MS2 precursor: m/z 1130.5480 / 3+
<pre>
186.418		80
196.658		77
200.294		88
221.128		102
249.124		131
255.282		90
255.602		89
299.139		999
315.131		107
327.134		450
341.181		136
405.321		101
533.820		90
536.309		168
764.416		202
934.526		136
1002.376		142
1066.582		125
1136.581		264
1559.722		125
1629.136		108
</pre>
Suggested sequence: YYFTSESVSEGHPDKVADQISDAVLDEFIK, probability 60%
Identified fragments: 536.309 y(4), 764.416 y(6), 934.526 y(8), 1136.581 y(10), 327.134 b(2), 299.139 a(2), 221.128 int FT-CO, 249.124 int FT, 315.131 int ADQ, 341.181 int PDK

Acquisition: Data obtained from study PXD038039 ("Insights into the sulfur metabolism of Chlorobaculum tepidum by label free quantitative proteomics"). Organism: Chlorobaculum tepidum TLS. Recorded for this sample: material: whole cell lysate; time: 40 hours post incubation. For digestion, trypsin was used. Fragment ions were generated by HCD.